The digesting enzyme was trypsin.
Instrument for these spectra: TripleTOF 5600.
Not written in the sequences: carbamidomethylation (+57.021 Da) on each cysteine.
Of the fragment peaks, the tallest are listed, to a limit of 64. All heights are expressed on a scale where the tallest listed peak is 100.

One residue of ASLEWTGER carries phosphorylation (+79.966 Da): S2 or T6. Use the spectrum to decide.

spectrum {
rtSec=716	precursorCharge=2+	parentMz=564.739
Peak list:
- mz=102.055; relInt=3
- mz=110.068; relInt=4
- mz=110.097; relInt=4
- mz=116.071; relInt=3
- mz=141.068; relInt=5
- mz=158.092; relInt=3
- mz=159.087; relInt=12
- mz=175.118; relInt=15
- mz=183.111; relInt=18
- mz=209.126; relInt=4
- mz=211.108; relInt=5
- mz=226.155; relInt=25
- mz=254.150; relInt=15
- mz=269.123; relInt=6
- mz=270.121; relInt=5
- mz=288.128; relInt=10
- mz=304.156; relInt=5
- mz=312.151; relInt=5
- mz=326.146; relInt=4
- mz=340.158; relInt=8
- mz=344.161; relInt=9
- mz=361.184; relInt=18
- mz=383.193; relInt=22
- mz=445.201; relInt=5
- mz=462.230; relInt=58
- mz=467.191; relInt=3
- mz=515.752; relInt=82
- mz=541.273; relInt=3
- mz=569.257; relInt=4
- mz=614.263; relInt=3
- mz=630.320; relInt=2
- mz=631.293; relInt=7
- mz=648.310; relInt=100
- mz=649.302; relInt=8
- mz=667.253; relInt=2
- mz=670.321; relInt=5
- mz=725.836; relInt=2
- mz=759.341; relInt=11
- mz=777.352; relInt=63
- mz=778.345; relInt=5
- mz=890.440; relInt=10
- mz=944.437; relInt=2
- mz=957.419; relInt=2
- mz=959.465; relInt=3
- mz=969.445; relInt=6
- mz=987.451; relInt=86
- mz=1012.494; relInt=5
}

The modification is placed on S2, which gives AS[Phospho]LEWTGER. Modification at S2 explains y4 at 462.230, y5 at 648.310 and y6 at 777.352; modification at T6 does not.

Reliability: secure, 99%
Fragment matches:
imm E: 102.055
b2-H3PO4: 141.068
y1-NH3: 158.092
y1: 175.118
b3-H3PO4: 254.150
y2: 304.156
y3-NH3: 344.161
y3: 361.184
b4-H3PO4: 383.193
y4-NH3: 445.201
y4: 462.230
precursor-H3PO4^2: 515.752
y5-NH3: 631.293
y5: 648.310
b5: 667.253
b6-H3PO4: 670.321
y6-H2O: 759.341
y6: 777.352
y7: 890.440
y8-H3PO4: 959.465